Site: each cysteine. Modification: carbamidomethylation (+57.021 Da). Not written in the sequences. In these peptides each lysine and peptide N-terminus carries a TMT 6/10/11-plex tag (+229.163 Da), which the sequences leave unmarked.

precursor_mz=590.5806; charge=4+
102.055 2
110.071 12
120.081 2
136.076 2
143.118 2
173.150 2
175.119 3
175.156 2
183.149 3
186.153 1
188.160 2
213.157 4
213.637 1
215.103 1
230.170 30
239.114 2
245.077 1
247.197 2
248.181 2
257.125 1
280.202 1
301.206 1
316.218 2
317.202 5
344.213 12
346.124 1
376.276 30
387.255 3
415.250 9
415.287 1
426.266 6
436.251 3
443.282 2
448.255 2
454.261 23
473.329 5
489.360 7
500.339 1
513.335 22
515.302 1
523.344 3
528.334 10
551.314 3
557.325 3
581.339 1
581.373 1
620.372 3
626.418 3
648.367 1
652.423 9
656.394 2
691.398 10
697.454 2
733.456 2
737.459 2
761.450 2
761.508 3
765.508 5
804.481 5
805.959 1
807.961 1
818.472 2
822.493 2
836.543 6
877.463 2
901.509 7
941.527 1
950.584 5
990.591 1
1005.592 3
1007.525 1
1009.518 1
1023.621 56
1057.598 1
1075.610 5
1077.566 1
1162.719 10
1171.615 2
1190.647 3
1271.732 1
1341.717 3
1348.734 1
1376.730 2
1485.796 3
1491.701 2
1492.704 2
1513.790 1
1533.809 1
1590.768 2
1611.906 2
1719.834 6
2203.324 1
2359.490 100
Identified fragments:
ion	m/z
y1 +K	376.276
y2 +H	513.335
y3 +I	626.418
y4 +A	697.454
y6 +DE	941.527
y8 +TE	1171.615
y10 +GL	1341.717
b1 +S	317.202
b2 +H	454.261
b3 +P	551.314
b4 +P	648.367
b5 +I	761.450
b6 +G	818.472
b9 +TVG	1075.610
b13	1533.809
b2-H2O	436.251
b7-H2O	901.509
b9-H2O	1057.598
b11-H2O	1271.732
a2	426.266
a4	620.372
a5	733.456
internal TED	346.124
E immonium	102.055
H immonium	110.071
whole tag	230.170
Peptide matches:
  SHPPIGTVGLTEDEAIHK, 0.99
Modifications: only the fixed ones; Elemental formula: C99[13C]8H173N25[15N]2O32; Monoisotopic mass: 2358.2949 Da; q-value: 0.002; Protein: Glutathione reductase, mitochondrial (GSR, P00390); Protein positions: 417-434; Taxon: Homo sapiens; Precursor neutral mass: 2358.293 Da; Cleavage: one end was not made by the enzyme; Residues the ladder does not order: T7-V8, T11-E12

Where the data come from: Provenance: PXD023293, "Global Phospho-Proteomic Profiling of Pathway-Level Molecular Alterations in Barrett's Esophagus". The analysed material came from Homo sapiens. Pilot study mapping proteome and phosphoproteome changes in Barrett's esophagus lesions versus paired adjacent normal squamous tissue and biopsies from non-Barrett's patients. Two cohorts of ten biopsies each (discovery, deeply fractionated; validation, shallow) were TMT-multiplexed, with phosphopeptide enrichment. The sample: material: esophageal biopsy; multiplexed: Barrett's esophagus, paired adjacent normal and non-Barrett's control biopsies. Digested with trypsin. The spectra were recorded on Q Exactive HF-X. Processing: isotope clusters collapsed and converted to charge 1; other peaks left as measured.